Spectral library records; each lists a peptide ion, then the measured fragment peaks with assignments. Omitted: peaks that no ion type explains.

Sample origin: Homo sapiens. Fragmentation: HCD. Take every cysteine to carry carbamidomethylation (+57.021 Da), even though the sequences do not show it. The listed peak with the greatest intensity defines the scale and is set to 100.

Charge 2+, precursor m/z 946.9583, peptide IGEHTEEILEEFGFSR
110.071 (100) <immonium H>
175.119 (22) <y1>
221.103 (14) <HT-H2O internal>
239.114 (25) <HT internal>
267.110 (30) <EH internal>
324.130 (29) <GEH internal>
409.220 (52) <y3>
437.214 (36) <b4>
466.245 (19) <y4>
538.265 (16) <b5>
613.310 (47) <y5>
649.299 (15) <b6-H2O>
667.305 (11) <b6>
742.352 (38) <y6>
768.351 (11) <a7>
778.337 (11) <b7-H2O>
788.375 (57) <y13-H2O 2+>
796.347 (47) <b7>
871.397 (39) <y7>
909.431 (18) <b8>
937.949 (33) <precursor-H2O 2+>
984.480 (81) <y8>
1097.565 (28) <y9>
1226.605 (67) <y10>
1355.648 (68) <y11>
1438.684 (9) <y12-H2O>
1456.696 (72) <y12>
Match probability: 0.99

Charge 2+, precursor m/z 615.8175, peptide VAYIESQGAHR
136.076 (64) <immonium Y>
143.118 (16) <a2>
171.114 (22) <b2>
175.120 (20) <y1>
215.141 (12) <IE-CO internal>
243.135 (13) <IE internal>
249.161 (31) <YI-CO internal>
277.155 (11) <YI internal>
312.183 (3) <y2>
334.177 (38) <b3>
440.240 (17) <y4>
449.232 (13) <y8 2+>
530.762 (23) <y9 2+>
566.280 (10) <y10 2+>
568.298 (9) <y5>
655.328 (51) <y6>
766.363 (5) <y7-H2O>
767.349 (5) <y7-NH3>
784.372 (100) <y7>
897.458 (53) <y8>
1060.520 (27) <y9>
Match probability: 0.99

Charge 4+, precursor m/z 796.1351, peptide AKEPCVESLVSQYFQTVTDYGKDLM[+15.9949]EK
120.080 (81) <immonium F>
129.102 (100) <y1-H2O>
136.075 (61) <immonium Y>
147.113 (26) <y1>
173.128 (36) <SL-CO internal>
200.139 (29) <b2>
201.123 (32) <SL internal>
216.097 (53) <SQ internal>
276.134 (37) <FQ internal>
283.144 (38) <YF-CO internal>
311.139 (20) <YF internal>
359.171 (19) <FQT-H2O internal>
377.180 (25) <FQT internal>
379.161 (33) <SQY internal>
407.691 (20) <b7 2+>
439.198 (33) <QYF internal>
451.208 (30) <b8 2+>
486.201 (31) <EPCV internal>
536.274 (26) <y4>
586.265 (20) <b5>
686.314 (20) <PCVESL internal>
763.858 (27) <y13-NH3 2+>
772.369 (30) <y13 2+>
836.421 (34) <y7>
845.895 (52) <y14 2+>
883.404 (37) <b8-H2O>
901.402 (50) <b8>
927.432 (64) <y15 2+>
934.433 (22) <b16 2+>
935.485 (30) <y8-CH4SO>
991.475 (23) <y16 2+>
999.475 (51) <y8>
1014.485 (83) <b9>
1034.984 (33) <y17 2+>
1113.558 (46) <b10>
1114.516 (41) <y9>
1215.559 (77) <y10>
1314.638 (41) <y11>
1351.674 (30) <y12-CH4SO>
1415.660 (55) <y12>
Match probability: 0.99

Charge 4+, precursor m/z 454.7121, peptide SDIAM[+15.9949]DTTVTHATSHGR
171.076 (21) <TS-H2O internal>
173.128 (26) <TV-CO internal>
175.071 (28) <a2>
175.119 (33) <y1>
189.086 (15) <TS internal>
201.123 (38) <TV internal>
203.066 (35) <b2>
219.079 (17) <AM[+15.9949] internal>
232.140 (13) <y2>
239.113 (21) <TH internal>
263.069 (14) <M[+15.9949]D internal>
316.149 (18) <b3>
383.191 (37) <y7 2+>
433.713 (50) <y8 2+>
483.250 (22) <y9 2+>
533.771 (44) <y10 2+>
557.277 (64) <y5>
584.293 (31) <y11 2+>
628.315 (100) <y6>
632.805 (21) <y12-H2O 2+>
641.810 (48) <y12 2+>
765.372 (40) <y7>
866.422 (49) <y8>
965.482 (7) <y9>
Match probability: 0.99

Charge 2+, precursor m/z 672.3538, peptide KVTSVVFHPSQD
110.072 (32) <immonium H>
185.093 (4) <PS internal>
210.161 (11) <b2-H2O>
211.144 (9) <b2-NH3>
216.098 (15) <SQ internal>
228.172 (19) <b2>
235.120 (35) <HP internal>
244.094 (37) <y2-H2O>
245.077 (27) <y2-NH3>
262.105 (26) <y2>
285.136 (13) <FH internal>
295.141 (20) <PSQ-H2O internal>
313.152 (15) <PSQ internal>
329.220 (4) <b3>
332.112 (8) <y3-NH3>
349.135 (14) <y3>
384.204 (24) <VFH internal>
428.179 (11) <y4-H2O>
429.167 (8) <y4-NH3>
446.189 (100) <y4>
483.273 (7) <VVFH internal>
487.327 (6) <a5>
497.310 (10) <b5-H2O>
515.322 (9) <b5>
565.239 (34) <y5-H2O>
583.253 (14) <y5>
730.317 (19) <y6>
761.458 (10) <b7>
829.385 (22) <y7>
870.519 (14) <a8>
880.505 (10) <b8-H2O>
898.516 (33) <b8>
928.457 (10) <y8>
1015.489 (15) <y9>
1098.521 (7) <y10-H2O>
1116.535 (44) <y10>
1215.617 (8) <y11>
Match probability: 0.99